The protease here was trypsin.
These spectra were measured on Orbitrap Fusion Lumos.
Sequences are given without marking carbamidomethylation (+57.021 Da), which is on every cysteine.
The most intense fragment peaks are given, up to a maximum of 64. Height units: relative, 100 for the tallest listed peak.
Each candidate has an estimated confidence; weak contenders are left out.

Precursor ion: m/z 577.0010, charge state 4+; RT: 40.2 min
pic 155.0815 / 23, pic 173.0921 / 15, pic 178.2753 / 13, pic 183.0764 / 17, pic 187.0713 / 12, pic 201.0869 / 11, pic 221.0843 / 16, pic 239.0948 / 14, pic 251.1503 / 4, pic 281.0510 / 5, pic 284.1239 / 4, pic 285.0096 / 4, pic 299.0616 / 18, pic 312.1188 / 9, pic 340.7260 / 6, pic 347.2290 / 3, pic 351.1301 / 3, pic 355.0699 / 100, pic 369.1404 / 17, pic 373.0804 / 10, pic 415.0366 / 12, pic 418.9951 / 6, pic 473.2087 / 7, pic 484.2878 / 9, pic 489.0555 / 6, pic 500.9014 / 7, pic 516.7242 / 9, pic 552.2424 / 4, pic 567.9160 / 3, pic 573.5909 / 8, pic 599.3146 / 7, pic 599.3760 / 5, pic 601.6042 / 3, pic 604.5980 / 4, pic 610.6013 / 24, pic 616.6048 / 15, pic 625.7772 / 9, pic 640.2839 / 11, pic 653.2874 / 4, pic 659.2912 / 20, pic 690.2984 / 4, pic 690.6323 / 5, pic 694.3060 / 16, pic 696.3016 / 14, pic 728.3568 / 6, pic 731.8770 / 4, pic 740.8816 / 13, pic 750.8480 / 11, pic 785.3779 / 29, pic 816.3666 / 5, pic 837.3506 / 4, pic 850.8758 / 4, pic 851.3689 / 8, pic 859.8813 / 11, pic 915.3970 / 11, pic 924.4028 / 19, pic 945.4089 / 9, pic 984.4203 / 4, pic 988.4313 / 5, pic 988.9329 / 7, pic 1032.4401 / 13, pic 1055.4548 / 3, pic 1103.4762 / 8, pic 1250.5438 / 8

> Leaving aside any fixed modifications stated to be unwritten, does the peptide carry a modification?
Yes. What should be reported: dioxidation on W7.

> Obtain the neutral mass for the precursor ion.
Take the m/z, subtract 1.00728, multiply what remains by 4, and you get 2303.975 Da.

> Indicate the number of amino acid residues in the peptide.
Peptide length = 20 residues.

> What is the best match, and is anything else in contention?
#1 EAEGAEW[+31.9898]LHFASCGEDHTVK (fairly confident)

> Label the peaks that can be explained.
173.0921 a2, 183.0764 b2-18, 187.0713 internal EG, 201.0869 b2, 251.1503 internal LH, 312.1188 b3-18, 347.2290 y3, 369.1404 b4-18, 473.2087 y8^2+, 484.2878 y4, 500.9014 y13^3+, 516.7242 y9^2+, 552.2424 y10^2+, 573.5909 y14^3+, 599.3146 y5, 616.6048 y15^3+, 625.7772 y11^2+, 640.2839 y16^3+, 659.2912 y17^3+, 694.3060 y12^2+, 728.3568 y6, 750.8480 y13^2+, 785.3779 y7, 850.8758 y14-18^2+, 851.3689 y14-17^2+, 859.8813 y14^2+, 915.3970 y15-18^2+, 924.4028 y15^2+, 945.4089 y8, 988.4313 y17^2+, 988.9329 y17^2+ isotope, 1032.4401 y9, 1103.4762 y10, 1250.5438 y11

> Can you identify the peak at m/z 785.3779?
m/z 785.3779 is identified as y7, representing the last 7 residues (GEDHTVK), charge 1+.

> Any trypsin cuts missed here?
Zero missed sites.

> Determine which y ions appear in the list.
y3, y4, y5, y6, y7, y8, y9, y10, y11, y12, y13, y14, y15, y16 and y17.

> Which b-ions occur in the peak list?
b2.